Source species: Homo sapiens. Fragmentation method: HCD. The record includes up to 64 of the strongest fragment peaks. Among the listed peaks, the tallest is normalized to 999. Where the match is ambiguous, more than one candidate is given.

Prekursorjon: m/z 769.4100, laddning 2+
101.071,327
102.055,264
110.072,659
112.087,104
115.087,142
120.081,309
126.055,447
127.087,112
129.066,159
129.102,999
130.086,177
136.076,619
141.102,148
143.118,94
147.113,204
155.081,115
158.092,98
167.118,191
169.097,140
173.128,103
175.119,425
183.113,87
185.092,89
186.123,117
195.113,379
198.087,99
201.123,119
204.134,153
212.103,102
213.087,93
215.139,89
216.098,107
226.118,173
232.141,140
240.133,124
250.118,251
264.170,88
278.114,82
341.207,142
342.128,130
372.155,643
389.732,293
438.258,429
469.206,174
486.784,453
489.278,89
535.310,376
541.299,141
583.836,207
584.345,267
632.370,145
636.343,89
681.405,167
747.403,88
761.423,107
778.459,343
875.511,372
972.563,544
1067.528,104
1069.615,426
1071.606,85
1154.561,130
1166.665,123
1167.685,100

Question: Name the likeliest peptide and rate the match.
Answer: {"[-17.0265]-QYPPPPPPPPPSRK": "99%"}

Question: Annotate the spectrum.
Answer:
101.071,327 immonium Q
102.055,264 ?
110.072,659 ?
112.087,104 immonium R-17
115.087,142 ?
120.081,309 ?
126.055,447 ?
127.087,112 ?
129.066,159 ?
129.102,999 y1-18
130.086,177 y1-17
136.076,619 immonium Y
141.102,148 ?
143.118,94 ?
147.113,204 y1
155.081,115 ?
158.092,98 ?
167.118,191 internal PP-28
169.097,140 ?
173.128,103 ?
175.119,425 ?
183.113,87 ?
185.092,89 internal PS
186.123,117 ?
195.113,379 internal PP
198.087,99 ?
201.123,119 ?
204.134,153 ?
212.103,102 ?
213.087,93 ?
215.139,89 ?
216.098,107 ?
226.118,173 ?
232.141,140 ?
240.133,124 ?
250.118,251 ?
264.170,88 ?
278.114,82 ?
341.207,142 ?
342.128,130 ?
372.155,643 b3
389.732,293 y7(2+)
438.258,429 y8(2+)
469.206,174 b4
486.784,453 y9(2+)
489.278,89 ?
535.310,376 y10(2+)
541.299,141 ?
583.836,207 y11(2+)
584.345,267 y5
632.370,145 y12(2+)
636.343,89 ?
681.405,167 y6
747.403,88 ?
761.423,107 y7-17
778.459,343 y7
875.511,372 y8
972.563,544 y9
1067.528,104 ?
1069.615,426 y10
1071.606,85 ?
1154.561,130 ?
1166.665,123 y11
1167.685,100 ?